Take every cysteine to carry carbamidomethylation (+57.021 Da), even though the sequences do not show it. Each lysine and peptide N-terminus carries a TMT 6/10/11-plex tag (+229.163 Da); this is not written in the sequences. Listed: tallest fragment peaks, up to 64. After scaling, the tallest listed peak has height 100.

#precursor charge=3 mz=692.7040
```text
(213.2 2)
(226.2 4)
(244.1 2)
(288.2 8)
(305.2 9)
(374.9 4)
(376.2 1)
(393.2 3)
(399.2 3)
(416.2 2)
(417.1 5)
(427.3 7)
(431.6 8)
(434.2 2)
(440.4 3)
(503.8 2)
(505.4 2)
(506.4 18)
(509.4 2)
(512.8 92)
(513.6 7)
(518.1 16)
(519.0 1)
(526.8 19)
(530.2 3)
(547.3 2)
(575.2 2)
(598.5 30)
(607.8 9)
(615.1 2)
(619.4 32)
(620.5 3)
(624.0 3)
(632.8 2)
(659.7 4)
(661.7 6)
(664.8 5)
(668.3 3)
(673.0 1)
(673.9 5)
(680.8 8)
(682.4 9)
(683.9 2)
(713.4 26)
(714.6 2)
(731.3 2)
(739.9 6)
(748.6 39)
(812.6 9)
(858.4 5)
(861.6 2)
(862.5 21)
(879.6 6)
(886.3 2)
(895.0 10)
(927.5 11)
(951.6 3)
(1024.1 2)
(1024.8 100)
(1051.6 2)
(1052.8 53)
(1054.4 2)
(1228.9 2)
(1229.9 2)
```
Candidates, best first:
1. YILENW(kyn)PDVDPNVLR (fairly confident)
Modified residues: oxidation to kynurenine on W6
Molecular formula: C92[13C]4H147N22[15N]O28
Share of listed intensity explained: 77%
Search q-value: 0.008
Protein match: Histone H1/5 (PAPYR_8707, A0ABQ8UA44)
Location: 80-94
Observed mass: 2075.090 Da
Order not shown by the fragments: P11-V13
Explained peaks:
  288.2 y2
  393.2 b1
  506.4 b2
  512.8 y9++
  526.8 b6++
  598.5 y5
  607.8 y10++
  619.4 b3
  620.5 b3 13C
  624.0 b8-H2O++
  632.8 b8++
  664.8 y11++
  682.4 b9++
  713.4 y6
  739.9 b10++
  748.6 b4
  812.6 y7
  862.5 b5
  895.0 b13++
  927.5 y8
  951.6 b14++
  1024.8 y9
  1052.8 b6

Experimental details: The sample derives from Paratrimastix pyriformis. Sample conditions: material: cells; tmt channels: differential centrifugation subcellular fractions (LOPIT). Protein digestion was performed with trypsin. Fragmentation by CID; spectra measured on Orbitrap Fusion. Fragments were measured at unit resolution, so match them within 0.5 m/z.